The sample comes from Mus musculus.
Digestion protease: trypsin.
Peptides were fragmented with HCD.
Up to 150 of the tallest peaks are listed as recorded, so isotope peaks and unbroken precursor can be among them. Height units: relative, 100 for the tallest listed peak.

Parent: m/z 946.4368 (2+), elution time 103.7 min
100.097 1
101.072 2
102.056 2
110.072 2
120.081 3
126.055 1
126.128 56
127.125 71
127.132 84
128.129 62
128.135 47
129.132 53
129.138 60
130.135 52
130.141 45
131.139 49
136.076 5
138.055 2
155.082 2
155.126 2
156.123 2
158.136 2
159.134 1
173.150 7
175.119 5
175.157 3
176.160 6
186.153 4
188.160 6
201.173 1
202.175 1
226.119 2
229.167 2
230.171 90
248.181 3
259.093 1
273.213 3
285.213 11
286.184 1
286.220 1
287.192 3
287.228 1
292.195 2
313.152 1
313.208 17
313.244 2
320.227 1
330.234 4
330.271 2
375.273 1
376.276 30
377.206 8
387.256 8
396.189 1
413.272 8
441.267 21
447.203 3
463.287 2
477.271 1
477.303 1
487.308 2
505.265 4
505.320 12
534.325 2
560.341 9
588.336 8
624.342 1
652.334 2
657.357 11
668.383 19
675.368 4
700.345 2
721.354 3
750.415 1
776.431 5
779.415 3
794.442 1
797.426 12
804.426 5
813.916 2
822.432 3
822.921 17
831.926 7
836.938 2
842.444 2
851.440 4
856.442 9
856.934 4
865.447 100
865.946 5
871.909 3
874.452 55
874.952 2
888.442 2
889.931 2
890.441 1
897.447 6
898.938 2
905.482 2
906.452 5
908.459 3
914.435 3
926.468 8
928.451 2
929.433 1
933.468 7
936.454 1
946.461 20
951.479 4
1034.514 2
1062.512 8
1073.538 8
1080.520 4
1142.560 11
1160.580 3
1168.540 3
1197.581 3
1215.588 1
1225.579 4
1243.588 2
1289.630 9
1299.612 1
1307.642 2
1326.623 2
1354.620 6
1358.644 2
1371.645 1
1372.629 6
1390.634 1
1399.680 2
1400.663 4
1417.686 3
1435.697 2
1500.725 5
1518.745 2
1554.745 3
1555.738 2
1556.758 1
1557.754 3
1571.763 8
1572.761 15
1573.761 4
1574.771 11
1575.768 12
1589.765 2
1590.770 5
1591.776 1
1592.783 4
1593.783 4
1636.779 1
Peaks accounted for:
mz,ion
376.276,y1
505.320,y2
668.383,y3
797.426,y4
926.468,y5
1073.538,y6
377.206,b1
505.265,b2
652.334,b3
487.308,y2-H2O
779.415,y4-H2O
908.459,y5-H2O
1142.560,y7-H3PO4
1289.630,y8-H3PO4
1417.686,y9-H3PO4
441.267,b2-CH4SO
588.336,b3-CH4SO
721.354,b4-H3PO4
477.271,a2
624.342,a3
897.447,prec-H3PO4++
914.435,prec-CH4SO++
101.072,Q immonium
102.056,E immonium
120.081,F immonium
136.076,Y immonium
230.171,tag ion
126.128,tag reporter
127.125,tag reporter
127.132,tag reporter
128.129,tag reporter
128.135,tag reporter
129.132,tag reporter
129.138,tag reporter
130.135,tag reporter
130.141,tag reporter
131.139,tag reporter
ID: (+229.16)-M(+15.99)QFS(+79.97)FEEYEK(+229.16) (prob. 99%)
Modified residues: a TMT 6/10/11-plex tag on the N-terminus, oxidation on M1, phosphorylation on S4 and a TMT 6/10/11-plex tag on K10; Molecular formula: C77[13C]8H125N14[15N]2O28PS; Protein's organism: Mus musculus; Residues whose order the peaks leave open: none